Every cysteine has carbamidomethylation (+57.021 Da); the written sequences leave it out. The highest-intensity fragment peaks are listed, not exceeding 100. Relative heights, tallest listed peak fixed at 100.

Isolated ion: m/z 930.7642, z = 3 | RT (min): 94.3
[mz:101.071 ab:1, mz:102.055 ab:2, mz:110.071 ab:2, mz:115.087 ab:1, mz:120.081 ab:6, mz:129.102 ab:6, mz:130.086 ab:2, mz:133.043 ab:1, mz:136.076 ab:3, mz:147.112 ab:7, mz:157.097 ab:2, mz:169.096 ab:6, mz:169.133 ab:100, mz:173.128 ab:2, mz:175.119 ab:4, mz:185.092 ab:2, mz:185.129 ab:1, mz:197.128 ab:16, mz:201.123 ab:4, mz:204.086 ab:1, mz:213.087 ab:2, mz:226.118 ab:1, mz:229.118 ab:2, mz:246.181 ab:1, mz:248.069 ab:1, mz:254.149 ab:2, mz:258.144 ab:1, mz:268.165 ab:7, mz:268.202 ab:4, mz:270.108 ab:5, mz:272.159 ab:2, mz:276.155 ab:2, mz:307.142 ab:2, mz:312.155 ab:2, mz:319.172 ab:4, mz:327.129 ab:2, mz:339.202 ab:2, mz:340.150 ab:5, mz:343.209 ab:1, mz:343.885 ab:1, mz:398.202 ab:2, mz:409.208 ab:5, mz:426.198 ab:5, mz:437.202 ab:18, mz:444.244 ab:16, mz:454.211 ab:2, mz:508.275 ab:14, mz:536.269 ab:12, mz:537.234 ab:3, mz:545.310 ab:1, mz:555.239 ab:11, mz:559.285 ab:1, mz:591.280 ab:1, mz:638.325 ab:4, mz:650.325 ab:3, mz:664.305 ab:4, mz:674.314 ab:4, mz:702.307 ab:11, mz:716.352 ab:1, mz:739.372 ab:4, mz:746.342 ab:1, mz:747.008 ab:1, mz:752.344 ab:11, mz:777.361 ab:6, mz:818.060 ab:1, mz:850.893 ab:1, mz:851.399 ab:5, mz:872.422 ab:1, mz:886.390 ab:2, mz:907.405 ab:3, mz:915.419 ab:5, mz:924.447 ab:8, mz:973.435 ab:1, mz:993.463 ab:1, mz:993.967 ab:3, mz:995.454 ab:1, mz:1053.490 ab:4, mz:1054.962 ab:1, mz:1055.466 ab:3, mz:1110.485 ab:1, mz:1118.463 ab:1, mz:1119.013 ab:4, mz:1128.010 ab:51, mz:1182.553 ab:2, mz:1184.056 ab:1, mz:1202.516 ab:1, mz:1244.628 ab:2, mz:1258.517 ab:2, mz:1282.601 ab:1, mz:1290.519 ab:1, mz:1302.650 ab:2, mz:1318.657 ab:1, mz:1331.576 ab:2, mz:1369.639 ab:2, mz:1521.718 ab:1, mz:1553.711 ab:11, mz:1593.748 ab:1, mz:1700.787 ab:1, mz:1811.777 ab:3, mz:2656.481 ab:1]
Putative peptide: [Gln->pyro-Glu]-QEVPVPGDGVEFPSSTGAEGQTGHPAEK
How sure: high
Modified residues: cyclisation to pyroglutamate on the N-terminus
Monoisotopic mass: 2789.2780 Da
Share of listed intensity explained: 47%
Bond coverage: 17 of 27
Protein match: Zinc finger protein 516 (ZNF516, Q92618)
Location: 682-709
Residues whose order the peaks leave open: Q1-V3, P6-D8, G9-V10, P13-S14, G17-A18, G20-Q21, G23-H24, P25-A26
Annotation:
| m/z | ion |
|---|---|
| 101.071 | imm. Q |
| 102.055 | imm. E |
| 110.071 | imm. H |
| 120.081 | imm. F |
| 129.102 | y1-H2O |
| 130.086 | y1-NH3 |
| 147.112 | y1 |
| 213.087 | a2 |
| 254.149 | internal VPG |
| 258.144 | y2-H2O |
| 270.108 | internal PGD |
| 276.155 | y2 |
| 312.155 | a3 |
| 327.129 | internal PGDG |
| 340.150 | b3 |
| 409.208 | a4 |
| 426.198 | internal PGDGV |
| 437.202 | b4 |
| 444.244 | y4 |
| 454.211 | y9-NH3(2+) |
| 508.275 | a5 |
| 536.269 | b5 |
| 555.239 | internal PGDGVE |
| 591.280 | y12(2+) |
| 638.325 | y6 |
| 739.372 | y7 |
| 777.361 | y16(2+) |
| 850.893 | y17(2+) |
| 915.419 | y18(2+) |
| 924.447 | y9 |
| 993.463 | y20(2+) |
| 1053.490 | y10 |
| 1119.013 | y23-H2O(2+) |
| 1128.010 | y23(2+) |
| 1282.601 | y13 |
| 1369.639 | y14 |
| 1553.711 | y16 |
| 1700.787 | y17 |

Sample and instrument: Organism of origin: Homo sapiens. Recorded for this sample: method: strong cation exchange fractionation; extract: strong cation exchange peptide fraction; fraction: SCX fraction 3. Digestion protease: trypsin. Ion dissociation was performed by HCD.